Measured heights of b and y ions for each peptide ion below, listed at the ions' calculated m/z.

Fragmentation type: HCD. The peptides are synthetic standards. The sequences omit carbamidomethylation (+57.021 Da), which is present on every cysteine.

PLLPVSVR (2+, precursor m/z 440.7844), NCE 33
175.119 (16) (y1);
211.144 (69) (b2);
274.187 (2) (y2);
279.174 (9) (y5(2+));
324.228 (4) (b3);
361.219 (3) (y3);
460.288 (5) (y4);
557.341 (100) (y5);
670.425 (41) (y6);
783.509 (18) (y7)

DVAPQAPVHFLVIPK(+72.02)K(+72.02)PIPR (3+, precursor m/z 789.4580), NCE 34
175.119 (9) (y1);
215.103 (28) (b2);
272.172 (6) (y2);
286.140 (5) (b3);
341.716 (1) (y5(2+));
383.193 (2) (b4);
385.256 (1) (y3);
441.774 (1) (y6(2+));
482.309 (18) (y4);
490.300 (28) (y7(2+));
511.251 (1) (b5);
531.772 (1) (b10(2+));
546.842 (2) (y8(2+));
582.288 (1) (b6);
682.425 (9) (y5);
778.409 (2) (b8);
794.982 (2) (y12(2+));
882.541 (7) (y6);
893.043 (2) (y14(2+));
915.468 (2) (b9);
928.561 (1) (y15(2+));
979.594 (100) (y7);
991.559 (2) (b17(2+));
1041.117 (10) (y17(2+));
1062.537 (3) (b10);
1076.636 (2) (y18(2+));
1092.678 (19) (y8);
1175.621 (4) (b11);
1191.746 (13) (y9);
1274.689 (7) (b12);
1304.830 (11) (y10);
1387.773 (4) (b13);
1451.898 (8) (y11);
1588.957 (4) (y12);
1688.026 (1) (y13);
1785.078 (2) (y14)

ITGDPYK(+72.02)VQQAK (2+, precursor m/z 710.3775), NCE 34
147.113 (33) (y1);
215.139 (100) (b2);
218.150 (28) (y2);
272.160 (5) (b3);
346.208 (20) (y3);
387.187 (39) (b4);
474.267 (51) (y4);
573.336 (55) (y5);
647.304 (10) (b6);
773.452 (39) (y6);
936.515 (22) (y7);
1033.568 (40) (y8);
1205.616 (63) (y10)

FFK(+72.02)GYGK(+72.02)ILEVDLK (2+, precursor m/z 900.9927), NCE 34
147.113 (33) (y1);
260.197 (49) (y2);
295.144 (26) (b2);
375.224 (42) (y3);
474.292 (47) (y4);
495.260 (62) (b3);
552.282 (6) (b4);
603.335 (43) (y5);
715.345 (4) (b5);
716.419 (54) (y6);
753.924 (5) (y12(2+));
772.366 (6) (b6);
827.459 (7) (y13(2+));
829.503 (33) (y7);
1029.619 (16) (y8);
1086.641 (66) (y9);
1249.704 (29) (y10);
1306.725 (100) (y11);
1506.841 (28) (y12)

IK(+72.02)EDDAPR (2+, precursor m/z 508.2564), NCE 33
175.119 (25) (y1);
272.172 (47) (y2);
314.207 (19) (b2);
343.209 (39) (y3);
443.250 (3) (b3);
451.714 (18) (y7(2+));
458.236 (26) (y4);
558.277 (1) (b4);
573.263 (28) (y5);
673.304 (1) (b5);
702.305 (100) (y6);
902.421 (61) (y7)

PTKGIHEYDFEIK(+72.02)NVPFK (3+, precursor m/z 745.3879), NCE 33
147.113 (19) (y1);
199.108 (2) (b2);
294.181 (14) (y2);
391.234 (100) (y3);
459.276 (3) (y7(2+));
490.302 (11) (y4);
604.345 (22) (y5);
804.461 (34) (y6);
917.545 (15) (y7);
954.481 (2) (y15(2+))

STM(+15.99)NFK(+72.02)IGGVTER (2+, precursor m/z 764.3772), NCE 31
175.119 (17) (y1);
189.087 (3) (b2);
304.162 (4) (y2);
336.122 (5) (b3);
366.206 (1) (y7(2+));
399.179 (1) (b6(2+));
405.209 (18) (y3);
450.165 (9) (b4);
466.264 (1) (y8(2+));
504.278 (3) (y4);
539.798 (1) (y9(2+));
561.299 (12) (y5);
597.234 (13) (b5);
612.800 (1) (b11(2+));
618.321 (100) (y6);
670.337 (2) (y11(2+));
677.321 (1) (b12(2+));
731.405 (63) (y7);
797.350 (4) (b6);
910.434 (1) (b7);
931.521 (46) (y8);
967.455 (1) (b8);
1078.589 (22) (y9);
1192.632 (21) (y10);
1339.667 (2) (y11)

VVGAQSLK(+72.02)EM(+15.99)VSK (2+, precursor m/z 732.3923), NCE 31
147.113 (85) (y1);
199.144 (81) (b2);
234.145 (36) (y2);
256.166 (44) (b3);
327.203 (16) (b4);
333.213 (9) (y3);
405.207 (9) (y6(2+));
428.250 (10) (b8(2+));
461.749 (6) (y7(2+));
480.249 (14) (y4);
505.265 (8) (y8(2+));
542.293 (9) (b6);
569.295 (24) (y9(2+));
604.813 (2) (y10(2+));
609.291 (40) (y5);
633.324 (5) (y11(2+));
655.377 (3) (b7);
659.340 (14) (b12(2+));
682.858 (25) (y12(2+));
809.407 (39) (y6);
922.491 (26) (y7);
984.536 (12) (b9);
1009.523 (100) (y8);
1137.582 (32) (y9);
1208.619 (10) (y10);
1265.641 (82) (y11);
1364.709 (5) (y12)